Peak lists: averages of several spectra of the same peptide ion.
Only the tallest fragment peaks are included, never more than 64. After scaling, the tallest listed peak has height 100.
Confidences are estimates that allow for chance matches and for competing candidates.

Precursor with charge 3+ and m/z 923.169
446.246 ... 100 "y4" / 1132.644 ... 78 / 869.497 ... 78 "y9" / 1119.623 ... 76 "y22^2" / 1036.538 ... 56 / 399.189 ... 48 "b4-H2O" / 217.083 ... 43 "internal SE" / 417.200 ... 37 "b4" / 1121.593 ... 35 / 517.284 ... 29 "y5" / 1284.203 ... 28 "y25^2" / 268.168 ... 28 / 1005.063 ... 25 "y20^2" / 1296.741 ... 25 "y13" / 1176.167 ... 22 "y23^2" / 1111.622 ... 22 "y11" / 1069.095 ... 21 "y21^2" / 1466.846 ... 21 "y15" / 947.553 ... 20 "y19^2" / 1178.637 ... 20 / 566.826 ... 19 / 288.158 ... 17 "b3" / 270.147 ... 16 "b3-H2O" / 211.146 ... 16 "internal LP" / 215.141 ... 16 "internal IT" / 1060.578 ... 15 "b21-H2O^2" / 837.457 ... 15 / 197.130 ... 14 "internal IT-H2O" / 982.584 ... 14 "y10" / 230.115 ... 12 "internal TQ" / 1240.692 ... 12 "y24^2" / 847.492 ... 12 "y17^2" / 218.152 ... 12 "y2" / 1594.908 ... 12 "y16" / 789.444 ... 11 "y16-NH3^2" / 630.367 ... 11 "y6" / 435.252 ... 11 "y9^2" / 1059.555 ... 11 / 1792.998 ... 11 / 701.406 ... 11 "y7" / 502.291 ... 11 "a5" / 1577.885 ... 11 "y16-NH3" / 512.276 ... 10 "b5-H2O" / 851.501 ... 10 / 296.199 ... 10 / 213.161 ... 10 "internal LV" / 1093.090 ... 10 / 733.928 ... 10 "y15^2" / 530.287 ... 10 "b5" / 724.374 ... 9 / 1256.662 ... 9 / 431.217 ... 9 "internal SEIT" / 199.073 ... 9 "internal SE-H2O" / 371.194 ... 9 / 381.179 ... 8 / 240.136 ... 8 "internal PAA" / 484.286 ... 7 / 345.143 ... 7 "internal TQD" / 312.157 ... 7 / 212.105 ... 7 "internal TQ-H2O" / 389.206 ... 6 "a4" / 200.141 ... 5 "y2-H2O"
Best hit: SISEITQDSLVQGLGKELPAALAPMAK (99%)
Modifications: none
Elemental formula: C121H207N31O40S
Theoretical neutral mass: 2766.4837 Da
Explained intensity: 72%
Stretches of unproven order: S1-I2, S9-L10, G13-L14, G15-K16, P19-A20, P24-M25, A26-K27

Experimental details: The biological material was derived from Escherichia coli. The experiment used HCD for fragmentation.